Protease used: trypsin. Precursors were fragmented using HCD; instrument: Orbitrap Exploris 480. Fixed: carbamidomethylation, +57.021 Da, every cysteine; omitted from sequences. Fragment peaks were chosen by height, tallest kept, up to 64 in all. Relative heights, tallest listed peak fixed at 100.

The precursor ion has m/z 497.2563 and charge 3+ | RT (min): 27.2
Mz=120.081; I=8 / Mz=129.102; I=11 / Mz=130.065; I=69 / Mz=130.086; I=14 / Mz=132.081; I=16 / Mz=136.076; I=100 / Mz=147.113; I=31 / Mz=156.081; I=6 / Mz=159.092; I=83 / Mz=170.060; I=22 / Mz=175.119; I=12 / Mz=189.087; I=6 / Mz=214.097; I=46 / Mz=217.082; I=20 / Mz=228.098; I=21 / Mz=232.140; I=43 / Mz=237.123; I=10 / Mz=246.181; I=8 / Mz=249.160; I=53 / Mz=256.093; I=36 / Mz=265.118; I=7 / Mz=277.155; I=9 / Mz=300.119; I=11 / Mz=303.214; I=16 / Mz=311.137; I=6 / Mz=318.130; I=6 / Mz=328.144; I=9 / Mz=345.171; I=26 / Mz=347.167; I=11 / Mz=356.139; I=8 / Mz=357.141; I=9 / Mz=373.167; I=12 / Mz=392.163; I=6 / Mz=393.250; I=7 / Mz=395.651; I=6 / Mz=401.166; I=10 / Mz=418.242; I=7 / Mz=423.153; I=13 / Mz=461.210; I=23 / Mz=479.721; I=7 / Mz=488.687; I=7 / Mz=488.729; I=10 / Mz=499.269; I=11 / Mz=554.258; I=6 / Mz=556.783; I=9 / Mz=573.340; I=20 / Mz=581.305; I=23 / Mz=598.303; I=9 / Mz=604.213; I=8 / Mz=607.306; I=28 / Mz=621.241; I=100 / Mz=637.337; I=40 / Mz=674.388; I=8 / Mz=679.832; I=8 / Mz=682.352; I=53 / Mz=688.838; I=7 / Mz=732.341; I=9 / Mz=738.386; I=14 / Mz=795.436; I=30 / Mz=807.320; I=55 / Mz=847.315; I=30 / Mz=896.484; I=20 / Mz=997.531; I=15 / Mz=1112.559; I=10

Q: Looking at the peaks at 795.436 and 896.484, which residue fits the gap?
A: Peak-to-peak difference 101.048; matches threonine (T), residue mass 101.048.

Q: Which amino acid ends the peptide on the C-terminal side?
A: It is lysine (K).

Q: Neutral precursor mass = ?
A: Mass (neutral) 1488.747 Da, computed as (m/z − 1.00728) × 3.

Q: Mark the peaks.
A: 147.11 [y1]; 303.21 [y2]; 418.24 [y3]; 581.31 [y4]; 682.35 [y5]; 795.44 [y6]; 896.48 [y7]; 997.53 [y8]; 499.27 [y8^2+]; 1112.56 [y9]; 556.78 [y9^2+]; 607.31 [y10^2+]; 688.84 [y11^2+]; 277.16 [b2]; 129.10 [y1-H2O]; 130.09 [y1-NH3]; 598.30 [y10-H2O^2+]; 679.83 [y11-H2O^2+]; 249.16 [a2]; 300.12 [int TDT-H2O]; 318.13 [int TDT]; 136.08 [imm Y]

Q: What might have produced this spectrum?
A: LYTDTTLTYDRK
Assignment confidence: 99%
Probable co-eluting peptide: WWCNDGR (2+, m/z 497.20): 175.12 [y1]; 232.14 [y2]; 347.17 [y3]; 373.17 [b2]; 461.21 [y4]; 621.24 [y5]; 807.32 [y6]